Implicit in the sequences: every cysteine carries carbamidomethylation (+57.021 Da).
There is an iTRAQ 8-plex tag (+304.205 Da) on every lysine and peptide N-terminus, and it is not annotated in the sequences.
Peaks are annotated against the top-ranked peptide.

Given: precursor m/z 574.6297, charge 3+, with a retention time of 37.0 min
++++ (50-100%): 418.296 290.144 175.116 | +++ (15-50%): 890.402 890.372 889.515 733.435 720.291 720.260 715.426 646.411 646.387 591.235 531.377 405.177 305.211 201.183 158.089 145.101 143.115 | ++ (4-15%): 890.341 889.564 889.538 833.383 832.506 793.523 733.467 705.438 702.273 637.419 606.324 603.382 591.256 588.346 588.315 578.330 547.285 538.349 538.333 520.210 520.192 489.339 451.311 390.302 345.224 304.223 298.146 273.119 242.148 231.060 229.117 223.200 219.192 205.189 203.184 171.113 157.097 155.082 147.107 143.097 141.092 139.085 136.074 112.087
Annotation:
y1 +R	175.116
y2 +D	290.144
y3 +D	405.177
y4 +D	520.192
y5 +A	591.235
y6 +E	720.291
y8 +GI	890.372
b1 +I	418.296
b2 +L	531.377
b3 +D	646.411
b4 +S	733.435
b5 +V	832.506
b6 +G	889.538
y2-NH3	273.119
y6-H2O	702.273
b4-H2O	715.426
a1	390.302
a4	705.438
internal-VG	157.097
internal-GI	171.113
internal-LD	229.117
internal-DD	231.060
imm(R-NH3)	112.087
intact tag	305.211
Hits:
  ILDSVGIEADDDR	99%
Molecular formula: C65[13C]7H120N19[15N]O28; Protein match: Large ribosomal subunit protein P2 (RPLP2, A0ABI7W5F3); Taxon: Felis catus; Precursor neutral mass: 1720.867 Da; Residues whose order the peaks leave open: none

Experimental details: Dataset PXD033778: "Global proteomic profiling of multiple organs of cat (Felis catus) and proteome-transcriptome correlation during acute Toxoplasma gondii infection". Sample organism: Felis catus. Recorded for this sample: time: 7 days post-infection. Protein cleavage by trypsin. The mass spectrometer used for acquisition was TripleTOF 5600.